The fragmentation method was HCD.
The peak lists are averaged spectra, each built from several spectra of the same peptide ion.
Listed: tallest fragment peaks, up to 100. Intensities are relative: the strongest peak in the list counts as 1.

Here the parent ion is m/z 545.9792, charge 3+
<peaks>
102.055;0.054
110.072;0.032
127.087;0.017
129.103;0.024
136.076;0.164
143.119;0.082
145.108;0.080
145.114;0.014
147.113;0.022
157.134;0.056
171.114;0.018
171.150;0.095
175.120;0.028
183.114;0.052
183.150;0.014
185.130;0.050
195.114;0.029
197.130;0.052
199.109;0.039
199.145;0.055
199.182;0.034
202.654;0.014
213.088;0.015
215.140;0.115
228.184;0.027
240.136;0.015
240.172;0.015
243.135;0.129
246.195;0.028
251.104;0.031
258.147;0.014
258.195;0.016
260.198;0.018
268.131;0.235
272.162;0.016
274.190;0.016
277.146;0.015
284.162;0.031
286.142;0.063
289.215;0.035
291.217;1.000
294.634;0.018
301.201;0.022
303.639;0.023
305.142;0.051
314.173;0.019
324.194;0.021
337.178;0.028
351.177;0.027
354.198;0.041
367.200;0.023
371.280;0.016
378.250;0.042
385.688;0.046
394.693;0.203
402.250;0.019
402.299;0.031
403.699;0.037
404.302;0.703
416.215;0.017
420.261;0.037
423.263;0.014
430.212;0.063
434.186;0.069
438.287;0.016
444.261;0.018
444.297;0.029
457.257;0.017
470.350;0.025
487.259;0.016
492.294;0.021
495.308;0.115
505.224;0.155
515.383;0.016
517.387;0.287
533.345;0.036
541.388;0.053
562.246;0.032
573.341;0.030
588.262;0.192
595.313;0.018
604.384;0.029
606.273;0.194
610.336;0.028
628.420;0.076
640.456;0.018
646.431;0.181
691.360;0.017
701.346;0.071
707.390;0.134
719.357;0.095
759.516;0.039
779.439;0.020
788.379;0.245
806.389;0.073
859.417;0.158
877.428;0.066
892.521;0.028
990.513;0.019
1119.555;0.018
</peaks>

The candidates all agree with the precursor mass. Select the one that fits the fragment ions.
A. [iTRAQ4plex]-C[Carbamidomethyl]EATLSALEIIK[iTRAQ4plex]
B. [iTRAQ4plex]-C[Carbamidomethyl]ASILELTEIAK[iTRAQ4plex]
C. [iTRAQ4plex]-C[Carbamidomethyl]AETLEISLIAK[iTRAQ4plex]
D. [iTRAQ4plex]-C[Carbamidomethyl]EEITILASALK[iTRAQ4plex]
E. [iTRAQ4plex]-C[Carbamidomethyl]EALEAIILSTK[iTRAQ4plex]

Final answer: A, [iTRAQ4plex]-C[Carbamidomethyl]EATLSALEIIK[iTRAQ4plex]. The matched b and y ions number 15 for A, 3 for B, 5 for C, 5 for D and 4 for E.

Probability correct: 99%
Labelled peaks: {"immonium E": 102.055, "tag ion": 145.108, "internal AL-CO": 157.134, "internal AL": 185.130, "internal TL-H2O": 197.130, "y2^2+": 202.654, "internal TL": 215.140, "internal LE": 243.135, "internal LSA": 272.162, "y1-NH3": 274.190, "a1": 277.146, "y1": 291.217, "b1": 305.142, "internal ALE": 314.173, "y2": 404.302, "b2": 434.186, "b3": 505.224, "y3": 517.387, "b4-H2O": 588.262, "b4": 606.273, "y4-H2O": 628.420, "y4": 646.431, "a5": 691.360, "b5-H2O": 701.346, "b5": 719.357, "y5": 759.516, "b6-H2O": 788.379, "b6": 806.389, "b7-H2O": 859.417, "b7": 877.428, "b8": 990.513, "b9": 1119.555}